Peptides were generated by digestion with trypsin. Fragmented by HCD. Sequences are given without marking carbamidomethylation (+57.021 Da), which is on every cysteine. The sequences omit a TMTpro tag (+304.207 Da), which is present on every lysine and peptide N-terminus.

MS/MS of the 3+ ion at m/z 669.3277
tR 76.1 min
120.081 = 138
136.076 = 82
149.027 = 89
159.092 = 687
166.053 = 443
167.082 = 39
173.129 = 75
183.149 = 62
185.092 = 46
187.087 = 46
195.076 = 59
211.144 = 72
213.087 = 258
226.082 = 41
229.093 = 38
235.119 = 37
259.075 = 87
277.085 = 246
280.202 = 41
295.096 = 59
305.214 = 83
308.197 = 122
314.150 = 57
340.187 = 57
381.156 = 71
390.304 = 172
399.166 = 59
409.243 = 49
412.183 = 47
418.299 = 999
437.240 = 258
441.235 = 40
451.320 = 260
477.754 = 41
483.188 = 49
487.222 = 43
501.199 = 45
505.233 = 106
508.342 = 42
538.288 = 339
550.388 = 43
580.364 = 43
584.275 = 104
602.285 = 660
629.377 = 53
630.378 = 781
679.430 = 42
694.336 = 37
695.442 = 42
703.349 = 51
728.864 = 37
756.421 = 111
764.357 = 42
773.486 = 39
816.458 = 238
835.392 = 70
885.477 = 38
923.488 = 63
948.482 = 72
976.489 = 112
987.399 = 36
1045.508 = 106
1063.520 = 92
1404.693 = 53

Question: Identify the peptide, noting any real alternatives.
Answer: IPDWCSLNNPPLEM[+15.9949], 0.99

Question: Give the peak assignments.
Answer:
418.299,b1
630.378,b3
159.092,imm. W
602.285,y5
166.053,y1
538.288,y5-CH4SO
213.087,internal PD
437.240,internal PPLE
277.085,y2-H2O
816.458,b4
390.304,a1
308.197,internal PPL
976.489,b5
505.233,y4
1045.508,b6-H2O
584.275,y5-H2O
1063.520,b6
305.214,whole tag
211.144,internal PL
183.149,internal PL-CO
295.096,y2
399.166,internal PDW
340.187,internal PLE
1404.693,b9
185.092,internal PD-CO
487.222,y4-H2O
441.235,y4-CH4SO
229.093,internal NN

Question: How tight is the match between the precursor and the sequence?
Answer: The m/z should be 669.3276 in theory, so the error is +0.1 ppm.

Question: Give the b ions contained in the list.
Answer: b1, b3, b4, b5, b6 and b9.